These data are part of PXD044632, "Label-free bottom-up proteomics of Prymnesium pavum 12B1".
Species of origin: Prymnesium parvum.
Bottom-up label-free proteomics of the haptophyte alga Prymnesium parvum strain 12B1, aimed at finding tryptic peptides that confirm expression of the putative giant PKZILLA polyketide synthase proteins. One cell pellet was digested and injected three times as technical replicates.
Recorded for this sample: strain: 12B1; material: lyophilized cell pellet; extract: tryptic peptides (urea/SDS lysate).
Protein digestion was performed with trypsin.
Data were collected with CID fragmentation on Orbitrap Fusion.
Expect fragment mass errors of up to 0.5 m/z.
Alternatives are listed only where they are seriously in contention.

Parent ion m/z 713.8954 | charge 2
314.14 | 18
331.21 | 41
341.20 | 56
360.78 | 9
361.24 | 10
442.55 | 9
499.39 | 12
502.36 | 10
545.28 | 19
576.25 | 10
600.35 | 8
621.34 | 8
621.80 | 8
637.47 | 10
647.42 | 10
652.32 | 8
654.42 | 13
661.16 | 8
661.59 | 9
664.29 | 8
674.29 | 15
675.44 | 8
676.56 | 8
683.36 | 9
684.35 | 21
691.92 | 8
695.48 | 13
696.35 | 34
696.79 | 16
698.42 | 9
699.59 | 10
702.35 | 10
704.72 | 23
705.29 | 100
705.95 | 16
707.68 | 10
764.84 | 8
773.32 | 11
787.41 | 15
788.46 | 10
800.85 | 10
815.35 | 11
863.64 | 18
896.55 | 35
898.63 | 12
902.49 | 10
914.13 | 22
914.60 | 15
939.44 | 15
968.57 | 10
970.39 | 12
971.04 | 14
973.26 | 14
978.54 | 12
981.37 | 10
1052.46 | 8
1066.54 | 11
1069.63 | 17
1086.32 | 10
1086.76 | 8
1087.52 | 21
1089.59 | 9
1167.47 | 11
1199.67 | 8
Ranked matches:
- QVLLAEVEALGER	confident
Mass error: -4.6 ppm | Bonds covered: 7 of 12 | Protein: Uncharacterized protein (AB1Y20_019621, A0AB34JUZ3) | Precursor neutral mass: 1425.776 Da | Residues whose order the peaks leave open: Q1-V2, L4-A5, A9-L10, G11-R13
Interpreted peaks:
314.14 | 18 ?
331.21 | 41 ?
341.20 | 56 b3
360.78 | 9 ?
361.24 | 10 y3
442.55 | 9 ?
499.39 | 12 ?
502.36 | 10 ?
545.28 | 19 y5
576.25 | 10 ?
600.35 | 8 y11^2
621.34 | 8 ?
621.80 | 8 ?
637.47 | 10 ?
647.42 | 10 ?
652.32 | 8 ?
654.42 | 13 b6
661.16 | 8 ?
661.59 | 9 ?
664.29 | 8 ?
674.29 | 15 y6
675.44 | 8 y6 isotope
676.56 | 8 ?
683.36 | 9 ?
684.35 | 21 ?
691.92 | 8 ?
695.48 | 13 ?
696.35 | 34 ?
696.79 | 16 ?
698.42 | 9 ?
699.59 | 10 ?
702.35 | 10 ?
704.72 | 23 ?
705.29 | 100 parent-18^2
705.95 | 16 ?
707.68 | 10 ?
764.84 | 8 ?
773.32 | 11 y7
787.41 | 15 ?
788.46 | 10 ?
800.85 | 10 ?
815.35 | 11 ?
863.64 | 18 ?
896.55 | 35 ?
898.63 | 12 ?
902.49 | 10 y8
914.13 | 22 ?
914.60 | 15 ?
939.44 | 15 ?
968.57 | 10 ?
970.39 | 12 ?
971.04 | 14 ?
973.26 | 14 ?
978.54 | 12 ?
981.37 | 10 ?
1052.46 | 8 ?
1066.54 | 11 b10
1069.63 | 17 ?
1086.32 | 10 ?
1086.76 | 8 ?
1087.52 | 21 ?
1089.59 | 9 ?
1167.47 | 11 ?
1199.67 | 8 y11